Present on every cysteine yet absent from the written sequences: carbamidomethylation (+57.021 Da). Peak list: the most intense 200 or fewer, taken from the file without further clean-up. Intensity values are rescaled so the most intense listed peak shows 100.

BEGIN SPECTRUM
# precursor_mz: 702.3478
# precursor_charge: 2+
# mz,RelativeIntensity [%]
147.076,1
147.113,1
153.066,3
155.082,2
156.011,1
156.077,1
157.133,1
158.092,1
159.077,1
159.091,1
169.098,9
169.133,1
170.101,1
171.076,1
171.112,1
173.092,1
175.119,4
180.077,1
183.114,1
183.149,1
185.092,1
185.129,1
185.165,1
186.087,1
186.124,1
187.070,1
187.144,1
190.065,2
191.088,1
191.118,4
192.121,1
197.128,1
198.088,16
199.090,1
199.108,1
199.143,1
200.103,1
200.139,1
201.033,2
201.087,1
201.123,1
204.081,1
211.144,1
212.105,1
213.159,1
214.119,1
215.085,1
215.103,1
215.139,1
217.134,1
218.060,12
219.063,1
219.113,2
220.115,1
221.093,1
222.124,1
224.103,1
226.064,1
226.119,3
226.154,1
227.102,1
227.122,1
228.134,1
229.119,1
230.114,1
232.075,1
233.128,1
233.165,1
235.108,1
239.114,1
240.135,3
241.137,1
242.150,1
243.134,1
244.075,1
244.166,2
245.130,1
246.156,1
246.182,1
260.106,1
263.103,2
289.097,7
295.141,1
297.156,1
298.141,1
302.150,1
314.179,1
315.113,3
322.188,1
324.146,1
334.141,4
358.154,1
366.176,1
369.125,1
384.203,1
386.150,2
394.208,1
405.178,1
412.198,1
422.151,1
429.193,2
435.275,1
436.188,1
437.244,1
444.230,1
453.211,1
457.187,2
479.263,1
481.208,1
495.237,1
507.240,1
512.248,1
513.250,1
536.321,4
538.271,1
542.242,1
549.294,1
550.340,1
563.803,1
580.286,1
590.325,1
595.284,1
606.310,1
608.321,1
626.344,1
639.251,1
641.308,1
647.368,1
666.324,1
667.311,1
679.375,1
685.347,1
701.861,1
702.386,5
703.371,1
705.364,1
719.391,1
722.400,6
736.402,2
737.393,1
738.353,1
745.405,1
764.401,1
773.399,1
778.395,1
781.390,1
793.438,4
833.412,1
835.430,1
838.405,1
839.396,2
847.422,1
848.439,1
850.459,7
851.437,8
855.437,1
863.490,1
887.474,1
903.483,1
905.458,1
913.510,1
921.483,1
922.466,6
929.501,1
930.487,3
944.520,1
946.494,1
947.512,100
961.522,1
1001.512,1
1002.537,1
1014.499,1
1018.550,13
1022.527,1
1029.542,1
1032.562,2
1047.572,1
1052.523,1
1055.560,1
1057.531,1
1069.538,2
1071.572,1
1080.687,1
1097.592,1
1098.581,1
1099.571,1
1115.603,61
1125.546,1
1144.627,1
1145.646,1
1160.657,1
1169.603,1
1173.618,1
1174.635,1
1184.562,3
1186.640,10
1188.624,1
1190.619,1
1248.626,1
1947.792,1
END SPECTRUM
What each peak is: 155.08 [int. PG]; 158.09 [y1-NH3]; 159.09 [imm(W)]; 169.10 [int. AP]; 170.10 [int. AP iso1]; 175.12 [y1]; 187.14 [int. TL-CO]; 190.07 [a2]; 197.13 [int. TL-H2O]; 204.08 [int. CA-CO]; 215.14 [int. TL]; 218.06 [b2]; 219.06 [b2 iso1]; 226.12 [int. APG]; 227.12 [int. APG iso1]; 232.08 [int. CA]; 240.14 [int. APA]; 241.14 [int. APA iso1]; 289.10 [b3]; 297.16 [int. APGA]; 322.19 [y2]; 358.15 [a4]; 386.15 [b4]; 394.21 [int. PAPGA]; 412.20 [int. PGAW]; 429.19 [a5]; 435.28 [y3]; 457.19 [b5]; 513.25 [int. PGAWT]; 536.32 [y4]; 549.29 [y10-H2O++]; 580.29 [int. PAPGAW]; 722.40 [y5]; 793.44 [y6]; 850.46 [y7]; 929.50 [y8-H2O]; 930.49 [y8-NH3]; 947.51 [y8]; 1018.55 [y9]; 1097.59 [y10-H2O]; 1098.58 [y10-NH3]; 1115.60 [y10]; 1169.60 [y11-NH3]; 1186.64 [y11]
Peptide call: GCAPAPGAWTLFR (prob. 99%)
Mods: only the fixed ones
Monoisotopic mass: 1402.6816 Da
Explained intensity: 67%
Backbone bonds with an ion: 11 of 12
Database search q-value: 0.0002
From protein: Methionyl-tRNA formyltransferase (fmt, A0ABY3ZBV3)
Location: 227-239
Organism: Streptomyces rimosus
Residues whose order the peaks leave open: G1-C2

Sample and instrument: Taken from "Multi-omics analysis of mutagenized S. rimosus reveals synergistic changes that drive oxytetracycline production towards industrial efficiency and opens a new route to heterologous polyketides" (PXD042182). The origin of the sample is Streptomyces rimosus subsp. rimosus. Experimental condition: material: cells. For digestion, trypsin was used. What were the spectra measured on? Q Exactive HF. Fragment m/z values are singly charged equivalents where a charge could be assigned, and as recorded otherwise.